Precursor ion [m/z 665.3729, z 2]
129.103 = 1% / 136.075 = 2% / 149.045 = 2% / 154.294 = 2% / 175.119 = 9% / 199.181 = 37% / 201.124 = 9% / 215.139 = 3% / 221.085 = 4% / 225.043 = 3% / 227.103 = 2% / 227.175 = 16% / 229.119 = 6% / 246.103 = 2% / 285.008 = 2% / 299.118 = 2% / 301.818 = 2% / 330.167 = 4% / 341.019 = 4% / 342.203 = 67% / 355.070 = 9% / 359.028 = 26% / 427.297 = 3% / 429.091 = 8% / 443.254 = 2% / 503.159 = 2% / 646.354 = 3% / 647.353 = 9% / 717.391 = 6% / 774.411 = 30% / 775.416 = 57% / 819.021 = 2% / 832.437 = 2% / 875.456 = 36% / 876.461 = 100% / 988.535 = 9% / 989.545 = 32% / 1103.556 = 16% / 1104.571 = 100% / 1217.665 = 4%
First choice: LLDITGATQLER
Est. probability: 99%
Molecular formula: C57H100N16O20; Monoisotopic mass: 1328.7300 Da; Precursor mass error: +1.0 ppm; Matched intensity: 37%; Neutral mass: 1328.731 Da; Order not fixed by the main ion series: T8-E11
Assignments:
129.103 = 1% = n/a / 136.075 = 2% = n/a / 149.045 = 2% = n/a / 154.294 = 2% = n/a / 175.119 = 9% = y1 / 199.181 = 37% = a2 / 201.124 = 9% = n/a / 215.139 = 3% = n/a / 221.085 = 4% = n/a / 225.043 = 3% = n/a / 227.103 = 2% = n/a / 227.175 = 16% = b2 / 229.119 = 6% = n/a / 246.103 = 2% = n/a / 285.008 = 2% = n/a / 299.118 = 2% = n/a / 301.818 = 2% = n/a / 330.167 = 4% = int(DIT) / 341.019 = 4% = n/a / 342.203 = 67% = b3 / 355.070 = 9% = n/a / 359.028 = 26% = n/a / 427.297 = 3% = n/a / 429.091 = 8% = n/a / 443.254 = 2% = n/a / 503.159 = 2% = n/a / 646.354 = 3% = y5 / 647.353 = 9% = n/a / 717.391 = 6% = y6 / 774.411 = 30% = y7 / 775.416 = 57% = n/a / 819.021 = 2% = n/a / 832.437 = 2% = n/a / 875.456 = 36% = y8 / 876.461 = 100% = n/a / 988.535 = 9% = y9 / 989.545 = 32% = n/a / 1103.556 = 16% = y10 / 1104.571 = 100% = n/a / 1217.665 = 4% = n/a

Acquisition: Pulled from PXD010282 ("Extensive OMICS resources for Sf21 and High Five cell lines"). Species in the dataset: Spodoptera frugiperda and Trichoplusia ni. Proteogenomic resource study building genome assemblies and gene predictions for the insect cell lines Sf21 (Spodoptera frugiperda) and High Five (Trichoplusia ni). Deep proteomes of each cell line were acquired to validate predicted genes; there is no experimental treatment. Protease used: trypsin. Fragment m/z values are singly charged equivalents where a charge could be assigned, and as recorded otherwise.